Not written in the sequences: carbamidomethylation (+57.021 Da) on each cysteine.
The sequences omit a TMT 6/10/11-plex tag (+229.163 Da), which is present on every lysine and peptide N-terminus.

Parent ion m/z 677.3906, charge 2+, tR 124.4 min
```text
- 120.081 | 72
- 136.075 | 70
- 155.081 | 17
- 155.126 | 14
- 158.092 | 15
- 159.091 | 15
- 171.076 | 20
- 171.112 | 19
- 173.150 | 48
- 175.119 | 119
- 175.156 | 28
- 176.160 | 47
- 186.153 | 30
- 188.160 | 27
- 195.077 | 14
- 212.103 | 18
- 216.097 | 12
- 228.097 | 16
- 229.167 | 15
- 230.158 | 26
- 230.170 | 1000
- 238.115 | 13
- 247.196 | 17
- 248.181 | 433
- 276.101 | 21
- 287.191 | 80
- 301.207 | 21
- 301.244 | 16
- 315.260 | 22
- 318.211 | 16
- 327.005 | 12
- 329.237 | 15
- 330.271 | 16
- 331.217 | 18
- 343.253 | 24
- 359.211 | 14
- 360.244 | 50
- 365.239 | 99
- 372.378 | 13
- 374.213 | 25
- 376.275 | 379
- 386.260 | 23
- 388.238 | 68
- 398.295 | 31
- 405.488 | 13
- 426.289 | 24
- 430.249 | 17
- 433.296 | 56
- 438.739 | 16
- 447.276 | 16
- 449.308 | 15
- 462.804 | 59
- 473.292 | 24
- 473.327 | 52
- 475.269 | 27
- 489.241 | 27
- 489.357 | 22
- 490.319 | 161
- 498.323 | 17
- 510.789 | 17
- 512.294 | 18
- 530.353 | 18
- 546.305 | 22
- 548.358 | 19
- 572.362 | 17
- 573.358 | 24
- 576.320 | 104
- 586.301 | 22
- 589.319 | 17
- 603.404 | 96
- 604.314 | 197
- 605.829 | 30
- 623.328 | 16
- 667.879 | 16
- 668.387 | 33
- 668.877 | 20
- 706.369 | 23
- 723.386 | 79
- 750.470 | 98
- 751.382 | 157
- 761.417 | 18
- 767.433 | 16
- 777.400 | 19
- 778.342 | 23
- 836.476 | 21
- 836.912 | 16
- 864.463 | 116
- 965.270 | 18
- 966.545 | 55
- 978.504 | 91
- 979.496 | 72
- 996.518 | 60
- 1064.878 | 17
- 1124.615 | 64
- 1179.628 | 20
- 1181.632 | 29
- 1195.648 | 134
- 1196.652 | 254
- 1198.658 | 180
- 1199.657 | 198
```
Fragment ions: 120.081 -> Imm-F, 230.170 -> tag ion, 287.191 -> b1+, 360.244 -> a2+, 376.275 -> y1+, 388.238 -> b2+, 447.276 -> a3+, 473.292 -> y2-NH3+, 475.269 -> b3+, 490.319 -> y2+, 576.320 -> a4+, 586.301 -> b4-H2O+, 603.404 -> y3+, 604.314 -> b4+, 668.387 -> precursor-H2O++, 668.877 -> precursor-NH3++, 723.386 -> a5+, 750.470 -> y4+, 751.382 -> b5+, 836.476 -> a6+, 864.463 -> b6+, 966.545 -> y6+, 978.504 -> b7+
Rank 1: GTSEFLNK
Conf.: 99%
Modified residues: only the fixed ones | Chemical formula: C55[13C]8H102N12[15N]2O18 | Mass error: -2.9 ppm | Matched intensity: 49% | Cleavages seen: 7 of 7 | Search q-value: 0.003 | Source protein: Endoplasmin (HSP90B1, P14625) | Position in protein: 170-177 | Organism: Homo sapiens | Precursor neutral mass: 1352.767 Da | Order not shown by the fragments: none

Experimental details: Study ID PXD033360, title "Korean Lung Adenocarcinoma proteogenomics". The sample is from Homo sapiens. The sample: material: lung tissue; clinical group: never-smoker lung adenocarcinoma without EGFR or ALK alteration; extract: tryptic peptides, high-pH reversed-phase fraction, global proteome; fraction: 1. The proteins underwent trypsin digestion. Instrument: Q Exactive (fragmentation by HCD).